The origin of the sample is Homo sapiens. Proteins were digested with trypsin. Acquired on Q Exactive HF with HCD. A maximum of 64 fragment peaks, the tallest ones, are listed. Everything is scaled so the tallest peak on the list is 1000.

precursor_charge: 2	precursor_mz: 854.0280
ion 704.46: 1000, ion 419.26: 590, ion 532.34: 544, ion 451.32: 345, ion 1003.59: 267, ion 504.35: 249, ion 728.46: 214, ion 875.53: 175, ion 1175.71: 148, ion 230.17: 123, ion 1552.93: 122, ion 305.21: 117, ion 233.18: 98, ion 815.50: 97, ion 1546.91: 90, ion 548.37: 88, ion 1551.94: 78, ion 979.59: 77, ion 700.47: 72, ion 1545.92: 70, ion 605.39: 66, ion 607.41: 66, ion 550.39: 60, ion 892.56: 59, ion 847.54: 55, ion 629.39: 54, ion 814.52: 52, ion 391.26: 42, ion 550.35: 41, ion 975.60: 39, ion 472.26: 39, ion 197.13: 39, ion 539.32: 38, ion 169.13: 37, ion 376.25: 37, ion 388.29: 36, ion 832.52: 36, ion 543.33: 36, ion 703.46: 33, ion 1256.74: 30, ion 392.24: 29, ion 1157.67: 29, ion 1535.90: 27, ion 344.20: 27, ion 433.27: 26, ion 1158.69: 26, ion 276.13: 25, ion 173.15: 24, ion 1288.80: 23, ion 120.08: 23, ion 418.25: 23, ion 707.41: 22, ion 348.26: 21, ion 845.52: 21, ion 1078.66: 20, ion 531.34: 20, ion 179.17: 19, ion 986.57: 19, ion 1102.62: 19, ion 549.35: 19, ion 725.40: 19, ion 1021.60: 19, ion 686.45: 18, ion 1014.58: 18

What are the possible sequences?
(tmtpro)-NLPVFQPGVK(tmtpro)
Match probability: 99%

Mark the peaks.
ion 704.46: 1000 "y4", ion 419.26: 590 "b1", ion 532.34: 544 "b2", ion 451.32: 345 "y1", ion 1003.59: 267 "b6", ion 504.35: 249 "a2", ion 728.46: 214 "b4", ion 875.53: 175 "b5", ion 1175.71: 148 "y8", ion 230.17: 123 "none", ion 1552.93: 122 "none", ion 305.21: 117 "intact tag", ion 233.18: 98 "none", ion 815.50: 97 "y5-NH3", ion 1546.91: 90 "none", ion 548.37: 88 "none", ion 1551.94: 78 "none", ion 979.59: 77 "y6", ion 700.47: 72 "a4", ion 1545.92: 70 "none", ion 605.39: 66 "none", ion 607.41: 66 "y3", ion 550.39: 60 "y2", ion 892.56: 59 "none", ion 847.54: 55 "a5", ion 629.39: 54 "b3", ion 814.52: 52 "none", ion 391.26: 42 "a1", ion 550.35: 41 "none", ion 975.60: 39 "a6", ion 472.26: 39 "PVFQ internal", ion 197.13: 39 "PV internal", ion 539.32: 38 "none", ion 169.13: 37 "PV-CO internal", ion 376.25: 37 "none", ion 388.29: 36 "none", ion 832.52: 36 "y5", ion 543.33: 36 "none", ion 703.46: 33 "none", ion 1256.74: 30 "b9", ion 392.24: 29 "none", ion 1157.67: 29 "b8", ion 1535.90: 27 "none", ion 344.20: 27 "PVF internal", ion 433.27: 26 "none", ion 1158.69: 26 "y8-NH3", ion 276.13: 25 "FQ internal", ion 173.15: 24 "none", ion 1288.80: 23 "y9", ion 120.08: 23 "F immonium", ion 418.25: 23 "none", ion 707.41: 22 "none", ion 348.26: 21 "none", ion 845.52: 21 "parent-NH3++", ion 1078.66: 20 "y7", ion 531.34: 20 "none", ion 179.17: 19 "none", ion 986.57: 19 "b6-NH3", ion 1102.62: 19 "none", ion 549.35: 19 "none", ion 725.40: 19 "none", ion 1021.60: 19 "none", ion 686.45: 18 "y4-H2O", ion 1014.58: 18 "none"

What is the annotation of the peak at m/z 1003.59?
The ion b6 accounts for m/z 1003.59: the first 6 residues (NLPVFQ), charge 1+.